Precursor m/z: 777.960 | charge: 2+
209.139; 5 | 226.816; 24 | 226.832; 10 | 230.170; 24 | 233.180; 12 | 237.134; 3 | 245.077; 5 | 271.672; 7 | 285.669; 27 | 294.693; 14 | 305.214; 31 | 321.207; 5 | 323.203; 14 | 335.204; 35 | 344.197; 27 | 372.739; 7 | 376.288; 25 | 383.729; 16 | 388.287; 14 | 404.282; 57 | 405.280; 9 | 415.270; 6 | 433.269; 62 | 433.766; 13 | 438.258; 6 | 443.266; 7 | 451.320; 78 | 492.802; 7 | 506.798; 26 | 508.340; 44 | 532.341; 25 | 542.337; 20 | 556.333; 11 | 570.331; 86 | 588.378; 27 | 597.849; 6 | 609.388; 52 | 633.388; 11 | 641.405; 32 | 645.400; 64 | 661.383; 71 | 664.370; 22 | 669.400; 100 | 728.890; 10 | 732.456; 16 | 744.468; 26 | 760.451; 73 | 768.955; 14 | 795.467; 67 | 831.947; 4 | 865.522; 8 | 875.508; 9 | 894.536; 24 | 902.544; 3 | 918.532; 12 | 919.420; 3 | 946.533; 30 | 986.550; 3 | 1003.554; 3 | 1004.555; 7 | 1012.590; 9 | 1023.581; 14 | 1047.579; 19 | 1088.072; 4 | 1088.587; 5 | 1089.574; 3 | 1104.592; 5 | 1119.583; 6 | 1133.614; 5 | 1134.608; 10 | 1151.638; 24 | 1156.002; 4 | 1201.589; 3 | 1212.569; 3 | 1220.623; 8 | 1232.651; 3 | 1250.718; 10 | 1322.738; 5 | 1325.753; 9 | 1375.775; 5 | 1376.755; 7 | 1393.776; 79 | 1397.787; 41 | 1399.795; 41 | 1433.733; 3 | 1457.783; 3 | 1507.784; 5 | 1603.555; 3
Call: (tmtpro)-VQEVWTGK(tmtpro)
Confidence: confident
Close rivals: n/a
Modified residues: a TMTpro tag on the N-terminus and a TMTpro tag on K8; Chemical formula: C59[13C]14H117N13[15N]4O19; Calculated monoisotopic mass: 1553.9063 Da; Share of listed intensity explained: 39%; From protein: Uncharacterized protein (Bd0086, Q6MRJ3); Location: 101-108; Taxon: Bdellovibrio bacteriovorus
Annotation: 451.320 y1 | 760.451 b4 | 661.383 b3 | 795.467 y4 | 404.282 b1 | 609.388 y3 | 508.340 y2 | 305.214 tag ion | 946.533 b5 | 532.341 b2 | 376.288 a1 | 894.536 y5 | 1151.638 y7 | 1047.579 b6 | 732.456 a4 | 1023.581 y6 | 768.955 parent-H2O^2 | 918.532 a5 | 633.388 a3 | 1134.608 y7-NH3 | 1104.592 b7
Probable second peptide in the scan: (tmtpro)-QHVPVFVTDEMVGHK(tmtpro)/3 at m/z 777.76, with 570.331 b2 | 588.378 y2 | 645.400 y3 | 669.400 b3 | 744.468 y4 | 865.522 b5 | 875.508 y5 | 1004.555 y6 | 1012.590 b6 | 1119.583 y7 | 1220.623 y8

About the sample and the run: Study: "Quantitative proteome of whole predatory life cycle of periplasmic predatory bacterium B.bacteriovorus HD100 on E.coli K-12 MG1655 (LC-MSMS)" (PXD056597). Biological source: Bdellovibrio bacteriovorus HD100. Protein digestion was performed with trypsin. The peptides were measured on Orbitrap Fusion Lumos.